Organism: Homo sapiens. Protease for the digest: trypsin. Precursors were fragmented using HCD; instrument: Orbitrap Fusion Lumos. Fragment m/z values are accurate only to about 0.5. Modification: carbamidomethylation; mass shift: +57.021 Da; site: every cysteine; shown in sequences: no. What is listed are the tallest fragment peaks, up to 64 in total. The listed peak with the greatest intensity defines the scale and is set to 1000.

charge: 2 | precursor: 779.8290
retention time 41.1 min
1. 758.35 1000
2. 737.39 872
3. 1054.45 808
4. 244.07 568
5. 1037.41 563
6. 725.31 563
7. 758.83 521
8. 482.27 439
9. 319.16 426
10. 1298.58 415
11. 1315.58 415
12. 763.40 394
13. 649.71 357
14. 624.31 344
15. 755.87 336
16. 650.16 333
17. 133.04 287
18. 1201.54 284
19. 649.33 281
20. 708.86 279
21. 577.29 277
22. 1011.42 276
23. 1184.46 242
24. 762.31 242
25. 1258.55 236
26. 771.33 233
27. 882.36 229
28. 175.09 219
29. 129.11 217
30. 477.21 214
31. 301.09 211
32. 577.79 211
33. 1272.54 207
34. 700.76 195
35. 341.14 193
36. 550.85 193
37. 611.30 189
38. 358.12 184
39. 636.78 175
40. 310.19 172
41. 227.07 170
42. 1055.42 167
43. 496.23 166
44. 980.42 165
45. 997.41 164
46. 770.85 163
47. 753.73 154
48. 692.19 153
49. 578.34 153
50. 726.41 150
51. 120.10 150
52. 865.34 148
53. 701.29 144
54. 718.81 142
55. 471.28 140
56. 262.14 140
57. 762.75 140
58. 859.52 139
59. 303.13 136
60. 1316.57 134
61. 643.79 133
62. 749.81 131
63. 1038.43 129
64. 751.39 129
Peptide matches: {"DQGGFGDR[+0.9840]NEYGSR": "highly likely"}
Formula: C63H91N21O26 | Calculated mass: 1557.6444 Da | Matched intensity: 47% | Bond coverage: 12 of 13 | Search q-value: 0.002 | Protein match: Far upstream element-binding protein 2 (KHSRP, Q92945) | Neutral mass: 1557.643 Da | Order not fixed by the main ion series: D1-Q2
Explained peaks: 175.09 = y1 | 262.14 = y2 | 319.16 = y3 | 482.27 = y4 | 611.30 = y5 | 725.31 = y6 | 882.36 = y7 | 997.41 = y8 | 1054.45 = y9 | 1201.54 = y10 | 1258.55 = y11 | 1315.58 = y12 | 244.07 = b2 | 301.09 = b3 | 358.12 = b4 | 865.34 = y7-NH3 | 980.42 = y8-NH3 | 1037.41 = y9-NH3 | 1184.46 = y10-NH3 | 1298.58 = y12-NH3 | 227.07 = b2-NH3 | 341.14 = b4-NH3 | 477.21 = a5 | 770.85 = precursor-H2O++ | 120.10 = Imm-F | 726.41 = y6 isotope | 1038.43 = y9-NH3 isotope | 1055.42 = y9 isotope | 1316.57 = y12 isotope